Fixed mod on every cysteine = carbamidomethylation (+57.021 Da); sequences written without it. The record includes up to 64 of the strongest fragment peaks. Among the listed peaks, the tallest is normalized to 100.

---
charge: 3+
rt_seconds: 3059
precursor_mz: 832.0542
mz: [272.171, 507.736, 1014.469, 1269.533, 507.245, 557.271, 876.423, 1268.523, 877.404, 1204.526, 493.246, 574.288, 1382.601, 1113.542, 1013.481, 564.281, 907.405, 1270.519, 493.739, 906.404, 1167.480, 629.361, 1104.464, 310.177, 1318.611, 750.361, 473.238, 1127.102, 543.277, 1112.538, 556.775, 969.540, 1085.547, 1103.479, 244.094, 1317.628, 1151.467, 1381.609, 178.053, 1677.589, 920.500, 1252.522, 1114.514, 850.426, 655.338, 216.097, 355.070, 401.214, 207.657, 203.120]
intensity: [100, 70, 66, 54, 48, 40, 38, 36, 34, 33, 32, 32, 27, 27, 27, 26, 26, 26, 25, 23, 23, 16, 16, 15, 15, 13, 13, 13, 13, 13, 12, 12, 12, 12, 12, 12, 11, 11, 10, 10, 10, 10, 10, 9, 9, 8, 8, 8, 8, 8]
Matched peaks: 272.171: y2, 401.214: y3, 564.281: y4, 906.404: y7, 1269.533: y10, 1382.601: y11, 244.094: b2, 876.423: b7, 1013.481: b8, 507.245: b8^2+, 1112.538: b9, 556.775: b9^2+, 1104.464: y9-CH4SO, 1318.611: y11-CH4SO, 655.338: b11-NH3^2+, 1103.479: b18-NH3^2+, 216.097: a2, 907.405: y7 13C
Likeliest peptide: DQTIRFDHVITN(deam)M(ox)NNNYEPR [0.25]; or DQ(deam)TIRFDHVITNM(ox)NNNYEPR [0.25]; or DQTIRFDHVITNM(ox)NNNYEPR selected as M+1 [0.15]; or DQTIRFDHVITNM(ox)NNN(deam)YEPR [0.10]; or none of these [0.25]

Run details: The sample under study is from Homo sapiens. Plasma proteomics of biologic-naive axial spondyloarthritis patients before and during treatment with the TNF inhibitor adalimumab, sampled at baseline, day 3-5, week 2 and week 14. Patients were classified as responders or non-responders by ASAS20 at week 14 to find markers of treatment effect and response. Protein cleavage by trypsin. Data acquired on Q Exactive HF.